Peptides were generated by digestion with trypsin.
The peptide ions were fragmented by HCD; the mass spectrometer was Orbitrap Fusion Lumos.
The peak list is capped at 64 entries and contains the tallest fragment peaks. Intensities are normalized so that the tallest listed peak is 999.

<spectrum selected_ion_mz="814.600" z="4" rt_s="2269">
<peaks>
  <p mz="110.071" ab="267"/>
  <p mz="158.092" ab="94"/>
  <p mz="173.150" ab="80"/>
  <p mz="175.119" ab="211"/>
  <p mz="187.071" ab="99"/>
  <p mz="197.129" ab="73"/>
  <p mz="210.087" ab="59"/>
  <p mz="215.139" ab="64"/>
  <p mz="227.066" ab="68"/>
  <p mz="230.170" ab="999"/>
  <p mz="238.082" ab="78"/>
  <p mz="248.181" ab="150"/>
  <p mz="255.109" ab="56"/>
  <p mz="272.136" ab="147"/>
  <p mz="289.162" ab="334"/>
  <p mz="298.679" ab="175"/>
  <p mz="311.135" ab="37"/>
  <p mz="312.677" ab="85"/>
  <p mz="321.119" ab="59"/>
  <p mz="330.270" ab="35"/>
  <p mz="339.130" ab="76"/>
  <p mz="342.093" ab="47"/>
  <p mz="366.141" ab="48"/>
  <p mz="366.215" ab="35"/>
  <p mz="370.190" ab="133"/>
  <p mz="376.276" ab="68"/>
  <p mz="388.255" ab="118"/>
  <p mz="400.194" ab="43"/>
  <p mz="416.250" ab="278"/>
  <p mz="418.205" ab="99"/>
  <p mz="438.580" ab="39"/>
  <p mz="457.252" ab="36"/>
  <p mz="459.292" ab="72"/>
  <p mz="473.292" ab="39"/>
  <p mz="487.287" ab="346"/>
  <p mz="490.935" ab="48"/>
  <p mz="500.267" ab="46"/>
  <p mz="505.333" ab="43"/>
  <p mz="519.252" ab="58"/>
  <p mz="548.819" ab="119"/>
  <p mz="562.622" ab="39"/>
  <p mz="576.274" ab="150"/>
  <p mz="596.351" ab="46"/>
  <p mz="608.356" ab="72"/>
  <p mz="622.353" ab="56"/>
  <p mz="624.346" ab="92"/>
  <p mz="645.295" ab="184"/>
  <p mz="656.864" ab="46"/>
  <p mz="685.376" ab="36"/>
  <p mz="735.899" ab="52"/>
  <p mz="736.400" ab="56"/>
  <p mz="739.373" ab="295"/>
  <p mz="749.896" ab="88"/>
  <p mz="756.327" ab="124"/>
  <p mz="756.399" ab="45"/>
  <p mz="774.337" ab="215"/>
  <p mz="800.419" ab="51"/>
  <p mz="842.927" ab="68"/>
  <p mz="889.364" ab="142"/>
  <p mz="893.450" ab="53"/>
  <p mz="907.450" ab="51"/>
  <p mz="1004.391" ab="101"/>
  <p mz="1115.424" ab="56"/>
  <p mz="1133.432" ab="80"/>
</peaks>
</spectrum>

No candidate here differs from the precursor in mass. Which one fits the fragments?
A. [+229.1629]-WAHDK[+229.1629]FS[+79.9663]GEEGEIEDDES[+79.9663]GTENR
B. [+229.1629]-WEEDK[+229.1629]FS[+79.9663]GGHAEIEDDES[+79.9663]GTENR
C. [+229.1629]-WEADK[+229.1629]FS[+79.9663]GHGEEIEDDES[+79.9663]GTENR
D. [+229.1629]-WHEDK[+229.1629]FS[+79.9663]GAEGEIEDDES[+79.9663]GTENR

A
Totals of matched b and y ions: 14 for A, 6 for B, 6 for C and 6 for D.

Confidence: 90%
Identified fragments:
110.071	H immonium
158.092	y1-NH3
175.119	y1
187.071	int(GE)
230.170	cleaved tag
272.136	y2-NH3
289.162	y2
312.677	b3^2
366.215	b5^3
370.190	b4^2
388.255	a1
400.194	y3-H2O
416.250	b1
418.205	y3
459.292	a2
473.292	int(DK[+229.1629])
487.287	b2
505.333	int(K[+229.1629]F)
519.252	y4
548.819	b5^2
576.274	y5
596.351	a3
622.353	b6^2
624.346	b3
645.295	y6-H3PO4
656.864	b7-H3PO4^2
685.376	b8-H3PO4^2
739.373	b4
749.896	b9-H3PO4^2
774.337	y7-H3PO4
842.927	b11-H3PO4^2
889.364	y8-H3PO4
907.450	b12-H3PO4^2
1004.391	y9-H3PO4
1133.432	y10-H3PO4